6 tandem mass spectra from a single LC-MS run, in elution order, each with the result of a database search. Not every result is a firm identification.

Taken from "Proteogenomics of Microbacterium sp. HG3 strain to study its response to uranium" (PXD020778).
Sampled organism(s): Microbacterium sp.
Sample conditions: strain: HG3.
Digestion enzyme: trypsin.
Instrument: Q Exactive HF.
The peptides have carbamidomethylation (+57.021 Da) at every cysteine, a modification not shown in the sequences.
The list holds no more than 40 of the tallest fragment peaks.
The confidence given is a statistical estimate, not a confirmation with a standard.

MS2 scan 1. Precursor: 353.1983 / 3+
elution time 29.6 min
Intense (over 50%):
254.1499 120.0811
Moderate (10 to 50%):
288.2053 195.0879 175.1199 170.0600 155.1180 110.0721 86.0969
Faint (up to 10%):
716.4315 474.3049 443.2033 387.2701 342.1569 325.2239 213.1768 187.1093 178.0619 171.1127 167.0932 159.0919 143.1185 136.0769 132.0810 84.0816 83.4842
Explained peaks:
120.0811,imm. F
86.0969,imm. L/I
288.2053,y2
110.0721,imm. H
175.1199,y1
195.0879,int. GH
387.2701,y3
474.3049,y4
716.4315,y6
342.1569,b3
187.1093,int. SV
167.0932,int. GH-CO
Match: FGHELSVIR
Chance of being right: 99%
Precursor error: +1.4 ppm

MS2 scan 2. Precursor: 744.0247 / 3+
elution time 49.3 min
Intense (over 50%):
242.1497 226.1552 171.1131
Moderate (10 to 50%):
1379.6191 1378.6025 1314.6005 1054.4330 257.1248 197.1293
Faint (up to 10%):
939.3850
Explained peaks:
171.1131,b2
226.1552,int. PK
242.1497,b3
1378.6025,y11
197.1293,int. PV
257.1248,int. AAGG
1054.4330,y8
939.3850,y7
Match: GLAAGGAEPKPVQDYGFM(+15.99)YSR
Chance of being right: 90%
Precursor error: -0.1 ppm

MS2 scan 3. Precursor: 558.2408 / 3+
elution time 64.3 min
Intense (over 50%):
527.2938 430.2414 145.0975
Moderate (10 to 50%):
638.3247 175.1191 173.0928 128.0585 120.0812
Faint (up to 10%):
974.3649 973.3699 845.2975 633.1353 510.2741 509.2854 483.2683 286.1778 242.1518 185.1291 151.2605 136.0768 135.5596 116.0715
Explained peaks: none made
Match: unidentified

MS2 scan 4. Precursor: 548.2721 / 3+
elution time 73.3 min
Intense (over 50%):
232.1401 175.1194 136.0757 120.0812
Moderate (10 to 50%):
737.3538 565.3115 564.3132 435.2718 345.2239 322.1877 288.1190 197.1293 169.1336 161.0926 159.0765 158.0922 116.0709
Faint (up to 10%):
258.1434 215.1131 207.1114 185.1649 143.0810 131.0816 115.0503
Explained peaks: none made
Match: none found

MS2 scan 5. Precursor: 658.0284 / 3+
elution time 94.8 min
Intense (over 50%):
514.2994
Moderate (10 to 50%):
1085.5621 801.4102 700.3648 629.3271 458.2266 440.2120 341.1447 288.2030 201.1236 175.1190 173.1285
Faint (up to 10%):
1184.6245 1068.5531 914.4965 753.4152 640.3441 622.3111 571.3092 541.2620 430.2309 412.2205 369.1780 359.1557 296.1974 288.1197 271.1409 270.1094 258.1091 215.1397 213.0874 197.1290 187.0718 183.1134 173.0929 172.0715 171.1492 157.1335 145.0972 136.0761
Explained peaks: none made
Match: unidentified

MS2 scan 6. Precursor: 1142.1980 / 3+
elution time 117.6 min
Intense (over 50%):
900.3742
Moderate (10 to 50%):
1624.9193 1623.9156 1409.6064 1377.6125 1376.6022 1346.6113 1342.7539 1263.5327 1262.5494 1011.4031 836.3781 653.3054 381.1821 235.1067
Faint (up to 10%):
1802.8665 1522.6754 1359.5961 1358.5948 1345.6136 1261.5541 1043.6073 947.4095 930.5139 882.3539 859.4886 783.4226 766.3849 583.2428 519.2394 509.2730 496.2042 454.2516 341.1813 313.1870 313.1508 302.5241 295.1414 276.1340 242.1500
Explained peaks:
900.3742,y8
836.3781,y8-CH4SO
1377.6125,b12+i
1376.6022,b12
1262.5494,y11
1409.6064,y12
381.1821,y3
1011.4031,y9-NH3
653.3054,b6-NH3
235.1067,int. FS
242.1500,b2
583.2428,y5
313.1508,int. PAGS
1359.5961,b12-NH3
882.3539,y8-H2O
783.4226,b7
1345.6136,y12-CH4SO
313.1870,b3
276.1340,int. FQ
1358.5948,b12-H2O
1522.6754,y13
519.2394,y5-CH4SO
766.3849,b7-NH3
496.2042,y4
Match: QIAWNGLGYEEDPAGSLTLFSFQPGYSDSM(+15.99)K
Chance of being right: 90%
Precursor error: +3.4 ppm